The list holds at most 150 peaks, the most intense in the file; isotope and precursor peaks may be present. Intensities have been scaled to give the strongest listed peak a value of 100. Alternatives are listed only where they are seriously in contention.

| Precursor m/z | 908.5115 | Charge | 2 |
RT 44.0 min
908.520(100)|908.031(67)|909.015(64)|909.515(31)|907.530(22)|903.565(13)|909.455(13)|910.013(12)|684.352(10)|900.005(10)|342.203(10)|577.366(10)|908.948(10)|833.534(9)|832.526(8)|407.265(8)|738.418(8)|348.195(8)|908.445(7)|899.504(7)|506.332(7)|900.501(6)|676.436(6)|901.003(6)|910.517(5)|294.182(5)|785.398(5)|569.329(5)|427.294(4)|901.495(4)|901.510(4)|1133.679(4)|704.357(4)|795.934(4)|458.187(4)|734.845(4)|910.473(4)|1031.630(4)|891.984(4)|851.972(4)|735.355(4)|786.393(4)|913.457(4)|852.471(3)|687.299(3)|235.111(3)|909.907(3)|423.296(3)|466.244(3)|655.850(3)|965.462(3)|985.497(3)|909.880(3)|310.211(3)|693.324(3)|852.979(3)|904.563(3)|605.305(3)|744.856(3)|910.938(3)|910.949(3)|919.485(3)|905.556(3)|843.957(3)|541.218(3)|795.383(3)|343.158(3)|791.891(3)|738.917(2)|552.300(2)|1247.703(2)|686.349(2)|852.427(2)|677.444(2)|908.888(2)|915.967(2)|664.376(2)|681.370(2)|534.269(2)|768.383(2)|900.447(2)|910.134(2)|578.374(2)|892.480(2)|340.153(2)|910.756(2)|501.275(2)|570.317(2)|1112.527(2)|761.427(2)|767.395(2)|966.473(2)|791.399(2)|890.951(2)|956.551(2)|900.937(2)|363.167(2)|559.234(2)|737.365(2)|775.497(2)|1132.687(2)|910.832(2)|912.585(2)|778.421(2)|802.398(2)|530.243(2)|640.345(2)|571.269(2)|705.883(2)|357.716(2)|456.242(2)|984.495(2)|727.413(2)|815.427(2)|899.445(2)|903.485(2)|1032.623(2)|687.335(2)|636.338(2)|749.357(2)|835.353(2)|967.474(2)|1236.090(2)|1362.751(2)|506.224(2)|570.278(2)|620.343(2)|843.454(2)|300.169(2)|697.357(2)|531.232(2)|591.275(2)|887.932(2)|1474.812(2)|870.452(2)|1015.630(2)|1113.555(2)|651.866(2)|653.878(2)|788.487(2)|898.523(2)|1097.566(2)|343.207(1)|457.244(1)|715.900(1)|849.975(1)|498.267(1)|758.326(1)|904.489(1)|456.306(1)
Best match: ILDLNDTQAGVVAVIFK, 99%
PTMs: none
Mass error: -3.2 ppm
Share of listed intensity explained: 25%
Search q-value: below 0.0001
Measured neutral mass: 1815.008 Da
Order not shown by the fragments: L2-D3, F16-K17
Annotated peaks: {"294.182": "y2 +FK", "407.265": "y3 +I", "506.332": "y4 +V", "577.366": "y5 +A", "676.436": "y6 +V", "775.497": "y7 +V", "832.526": "y8 +G", "903.565": "y9 +A", "1031.630": "y10 +Q", "1132.687": "y11 +T", "1247.703": "y12 +D", "681.370": "y13(2+) +N", "1474.812": "y14 +L", "851.972": "y16(2+) +LD", "342.203": "b3 +ILD", "569.329": "b5 +LN", "684.352": "b6 +D", "785.398": "b7 +T", "913.457": "b8 +Q", "984.495": "b9 +A", "843.454": "y16-NH3(2+)", "552.300": "b5-NH3", "767.395": "b7-H2O", "768.383": "b7-NH3", "899.504": "precursor-H2O(2+)", "900.005": "precursor-NH3(2+)", "343.158": "internal DLN", "456.242": "internal LDLN", "458.187": "internal DLND", "343.207": "b3 13C", "578.374": "y5 13C", "677.444": "y6 13C", "833.534": "y8 13C", "843.957": "y16-NH3(2+) 13C", "852.471": "y16(2+) 13C", "852.979": "y16(2+) 13C2", "900.501": "precursor-NH3(2+) 13C", "901.003": "precursor-NH3(2+) 13C2", "901.510": "precursor-NH3(2+) 13C3", "904.563": "y9 13C"}

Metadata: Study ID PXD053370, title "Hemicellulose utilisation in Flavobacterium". Source species: Flavobacterium sp. F52. Sample conditions: material: whole cells; medium: minimal A medium with glucose. The protease here was trypsin. Measured on Orbitrap Fusion.